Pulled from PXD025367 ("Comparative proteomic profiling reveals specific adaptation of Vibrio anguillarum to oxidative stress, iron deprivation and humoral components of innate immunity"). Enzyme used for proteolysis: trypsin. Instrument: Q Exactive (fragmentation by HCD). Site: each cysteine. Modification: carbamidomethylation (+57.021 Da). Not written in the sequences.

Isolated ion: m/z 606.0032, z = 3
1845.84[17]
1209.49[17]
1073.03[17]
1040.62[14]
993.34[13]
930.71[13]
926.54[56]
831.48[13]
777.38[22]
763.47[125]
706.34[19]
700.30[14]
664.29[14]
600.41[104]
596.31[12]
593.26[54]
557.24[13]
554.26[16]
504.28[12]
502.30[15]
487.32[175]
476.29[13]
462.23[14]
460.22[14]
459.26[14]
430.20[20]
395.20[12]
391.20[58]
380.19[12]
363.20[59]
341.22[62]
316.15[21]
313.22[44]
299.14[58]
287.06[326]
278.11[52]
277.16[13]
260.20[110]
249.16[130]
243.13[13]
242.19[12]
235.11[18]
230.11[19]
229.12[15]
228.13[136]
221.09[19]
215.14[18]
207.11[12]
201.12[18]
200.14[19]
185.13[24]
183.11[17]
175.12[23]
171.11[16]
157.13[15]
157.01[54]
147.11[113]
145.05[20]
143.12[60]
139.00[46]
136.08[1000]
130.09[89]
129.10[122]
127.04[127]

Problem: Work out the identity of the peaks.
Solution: 147.11 y1 +K, 260.20 y2 +I, 487.32 y5 +GGI, 600.41 y6 +I, 763.47 y7 +Y, 926.54 y8 +Y, 221.09 b2 +YG, 278.11 b3 +G, 391.20 b4 +L, 593.26 b6 +SD, 706.34 b7 +L, 777.38 b8 +A, 129.10 y1-H2O, 130.09 y1-NH3, 242.19 y2-H2O, 460.22 b5-H2O, 363.20 a4, 143.12 int GL-CO, 157.13 int LA-CO, 171.11 int GL, 183.11 int LS-H2O, 185.13 int LA, 201.12 int LS, 228.13 int GGL, 229.12 int DL, 249.16 int LY-CO, 277.16 int LY, 316.15 int LSD, 341.22 int IGGI, 136.08 imm. Y

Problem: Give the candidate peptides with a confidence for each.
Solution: YGGLSDLALYYIGGIIK (99%)